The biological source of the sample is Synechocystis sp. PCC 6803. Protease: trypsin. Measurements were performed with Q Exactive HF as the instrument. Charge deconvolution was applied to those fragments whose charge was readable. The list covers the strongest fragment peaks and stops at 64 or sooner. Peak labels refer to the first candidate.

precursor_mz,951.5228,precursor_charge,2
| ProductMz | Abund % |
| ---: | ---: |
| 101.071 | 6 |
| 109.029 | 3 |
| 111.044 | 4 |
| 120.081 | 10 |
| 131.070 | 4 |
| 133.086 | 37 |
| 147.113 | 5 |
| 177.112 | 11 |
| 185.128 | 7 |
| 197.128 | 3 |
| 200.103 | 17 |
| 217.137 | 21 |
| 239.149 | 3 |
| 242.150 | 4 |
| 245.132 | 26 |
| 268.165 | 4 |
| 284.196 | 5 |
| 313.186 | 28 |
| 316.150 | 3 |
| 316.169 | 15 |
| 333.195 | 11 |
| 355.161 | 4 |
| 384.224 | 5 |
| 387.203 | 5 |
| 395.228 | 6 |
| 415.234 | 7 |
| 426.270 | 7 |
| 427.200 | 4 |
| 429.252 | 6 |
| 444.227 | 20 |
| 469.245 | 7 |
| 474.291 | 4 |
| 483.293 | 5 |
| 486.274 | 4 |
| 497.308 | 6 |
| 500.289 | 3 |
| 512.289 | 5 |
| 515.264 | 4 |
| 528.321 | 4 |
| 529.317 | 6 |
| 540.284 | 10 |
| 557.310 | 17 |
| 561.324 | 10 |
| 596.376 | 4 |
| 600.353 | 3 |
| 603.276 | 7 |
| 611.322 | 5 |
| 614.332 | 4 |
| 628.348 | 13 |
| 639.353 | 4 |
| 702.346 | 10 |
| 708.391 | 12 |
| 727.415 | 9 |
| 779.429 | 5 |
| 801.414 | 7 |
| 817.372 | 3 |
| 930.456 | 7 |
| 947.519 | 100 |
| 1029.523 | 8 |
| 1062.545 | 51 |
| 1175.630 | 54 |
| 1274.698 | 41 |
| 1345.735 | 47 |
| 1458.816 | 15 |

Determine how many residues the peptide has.
18 residues long.

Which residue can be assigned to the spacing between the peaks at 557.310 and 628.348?
Measured gap 71.038 versus residue mass 71.037: a match to alanine (A).

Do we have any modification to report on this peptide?
No reportable modification.

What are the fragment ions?
101.071 (Imm-Q) | 120.081 (Imm-F) | 147.113 (y1) | 185.128 (internal LA) | 200.103 (internal AQ) | 217.137 (a2) | 242.150 (internal QL) | 245.132 (b2) | 284.196 (internal LAV) | 313.186 (internal LAQ) | 316.150 (internal SEV) | 316.169 (b3) | 355.161 (internal DPAA) | 384.224 (internal AQLA) | 387.203 (internal PAAF) | 426.270 (internal LAQL) | 427.200 (b4-NH3) | 444.227 (b4) | 474.291 (y4) | 529.317 (a5) | 540.284 (b5-NH3) | 557.310 (b5) | 561.324 (y5) | 600.353 (a6) | 603.276 (internal PAAFSE) | 611.322 (b6-NH3) | 628.348 (b6) | 708.391 (y6) | 727.415 (b7) | 779.429 (y7) | 947.519 (y9) | 1062.545 (y10) | 1175.630 (y11) | 1274.698 (y12) | 1345.735 (y13) | 1458.816 (y14)

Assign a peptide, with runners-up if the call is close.
MLAQLAVLDPAAFSEVVK
How sure: 0.99
Other possibilities: none found

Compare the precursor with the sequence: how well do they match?
Since the calculated m/z is 951.5239, the error works out to -1.1 ppm.

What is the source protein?
Large ribosomal subunit protein bL20 (rplT, P48957), residues 94 to 111.

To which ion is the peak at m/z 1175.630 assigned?
Identity of m/z 1175.630: y11 - the last 11 residues (LDPAAFSEVVK), charge 1+.

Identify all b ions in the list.
b2, b3, b4, b5, b6 and b7.